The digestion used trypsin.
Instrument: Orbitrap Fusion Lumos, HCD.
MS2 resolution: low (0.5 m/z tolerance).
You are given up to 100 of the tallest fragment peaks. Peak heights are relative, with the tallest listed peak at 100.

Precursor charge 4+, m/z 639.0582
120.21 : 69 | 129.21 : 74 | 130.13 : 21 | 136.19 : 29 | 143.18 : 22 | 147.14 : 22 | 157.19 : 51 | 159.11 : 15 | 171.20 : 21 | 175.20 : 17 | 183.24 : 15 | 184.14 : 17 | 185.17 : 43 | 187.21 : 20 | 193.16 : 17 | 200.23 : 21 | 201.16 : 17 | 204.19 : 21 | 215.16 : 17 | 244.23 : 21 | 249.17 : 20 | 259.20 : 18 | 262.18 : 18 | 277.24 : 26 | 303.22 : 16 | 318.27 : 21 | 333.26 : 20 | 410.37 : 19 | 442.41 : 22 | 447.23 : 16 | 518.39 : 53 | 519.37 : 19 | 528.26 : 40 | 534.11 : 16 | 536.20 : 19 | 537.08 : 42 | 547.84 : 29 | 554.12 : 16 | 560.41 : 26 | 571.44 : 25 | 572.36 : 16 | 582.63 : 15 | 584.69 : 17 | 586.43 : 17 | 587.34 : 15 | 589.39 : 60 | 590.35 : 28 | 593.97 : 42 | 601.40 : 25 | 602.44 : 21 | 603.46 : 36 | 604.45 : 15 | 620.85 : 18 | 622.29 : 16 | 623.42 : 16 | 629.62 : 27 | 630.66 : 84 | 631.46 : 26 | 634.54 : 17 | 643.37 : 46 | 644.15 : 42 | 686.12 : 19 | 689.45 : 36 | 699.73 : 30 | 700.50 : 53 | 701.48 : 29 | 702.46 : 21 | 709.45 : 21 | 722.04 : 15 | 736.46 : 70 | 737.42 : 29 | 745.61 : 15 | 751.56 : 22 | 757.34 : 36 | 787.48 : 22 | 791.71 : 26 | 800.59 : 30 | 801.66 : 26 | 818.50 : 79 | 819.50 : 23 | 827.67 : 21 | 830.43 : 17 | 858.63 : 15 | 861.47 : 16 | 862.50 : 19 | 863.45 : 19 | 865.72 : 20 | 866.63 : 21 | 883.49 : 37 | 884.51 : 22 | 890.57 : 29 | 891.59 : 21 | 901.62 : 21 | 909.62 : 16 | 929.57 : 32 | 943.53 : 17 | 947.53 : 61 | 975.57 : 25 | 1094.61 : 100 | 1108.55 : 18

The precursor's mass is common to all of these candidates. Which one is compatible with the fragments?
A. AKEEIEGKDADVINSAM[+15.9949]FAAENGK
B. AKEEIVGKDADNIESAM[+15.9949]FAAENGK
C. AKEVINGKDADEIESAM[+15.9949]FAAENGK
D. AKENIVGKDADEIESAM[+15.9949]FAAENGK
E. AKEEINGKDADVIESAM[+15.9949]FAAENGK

(A)
Ion types: b and y; matched: 25 for A, 20 for B, 20 for C, 19 for D and 23 for E.

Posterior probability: 99%
Assigned peaks: 120.21 immonium F, 129.21 y1-H2O, 147.14 y1, 183.24 b2-NH3, 187.21 y2-NH3, 200.23 b2, 204.19 y2, 318.27 y3, 442.41 y8(2+), 447.23 y4, 518.39 y5, 519.37 y5 13C, 571.44 b5, 589.39 y6, 590.35 y6 13C, 593.97 b11(2+), 643.37 b12(2+), 736.46 y7, 737.42 y7 13C, 757.34 b14(2+) or b7, 800.59 b15(2+), 883.49 y8, 884.51 y8 13C, 909.62 b17(2+)